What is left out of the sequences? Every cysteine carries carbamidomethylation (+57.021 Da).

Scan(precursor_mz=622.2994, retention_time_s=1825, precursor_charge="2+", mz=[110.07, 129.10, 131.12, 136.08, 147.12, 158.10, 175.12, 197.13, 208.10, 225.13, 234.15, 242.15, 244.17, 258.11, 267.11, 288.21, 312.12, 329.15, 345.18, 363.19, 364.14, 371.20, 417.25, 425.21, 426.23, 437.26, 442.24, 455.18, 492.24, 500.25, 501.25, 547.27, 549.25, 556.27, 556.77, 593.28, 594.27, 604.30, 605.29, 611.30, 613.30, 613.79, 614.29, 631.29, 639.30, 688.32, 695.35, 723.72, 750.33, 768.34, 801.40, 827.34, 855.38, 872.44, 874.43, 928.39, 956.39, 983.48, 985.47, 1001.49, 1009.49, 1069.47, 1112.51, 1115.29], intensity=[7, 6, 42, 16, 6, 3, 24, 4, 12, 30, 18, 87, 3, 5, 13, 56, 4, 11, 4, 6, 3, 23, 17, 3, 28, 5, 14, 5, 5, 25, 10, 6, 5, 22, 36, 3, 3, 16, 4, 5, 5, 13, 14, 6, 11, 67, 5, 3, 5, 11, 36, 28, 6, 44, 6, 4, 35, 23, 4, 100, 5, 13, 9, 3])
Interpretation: LQEALGMHESK with an M+1 precursor (prob. 90%)
Modified residues: none | Calculated monoisotopic mass: 1241.6074 Da | From protein: ATP-dependent RNA helicase DHX30 (DHX30, Q7L2E3) | Location: 688-698 | Observed mass: 1242.584 Da (M+1 peak) | Order not fixed by the main ion series: L1-Q2
Matched peaks: 110.07 -> H immonium, 129.10 -> y1-18, 147.12 -> y1, 225.13 -> b2-17, 234.15 -> y2, 242.15 -> b2, 258.11 -> internal QE, 267.11 -> internal HE, 329.15 -> internal QEA, 345.18 -> y3-18, 363.19 -> y3, 371.20 -> b3, 425.21 -> b4-17, 442.24 -> b4, 455.18 -> internal GMHE, 492.24 -> y9-18(2+), 500.25 -> y4, 501.25 -> y9(2+), 556.27 -> y10-18(2+), 556.77 -> y10-17(2+), 613.30 -> p-17(2+), 631.29 -> y5, 688.32 -> y6, 801.40 -> y7, 872.44 -> y8, 983.48 -> y9-18, 1001.49 -> y9, 1009.49 -> b9

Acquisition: The origin of the sample is Homo sapiens. Enzymatic digestion was performed using trypsin. The method of fragmentation was HCD.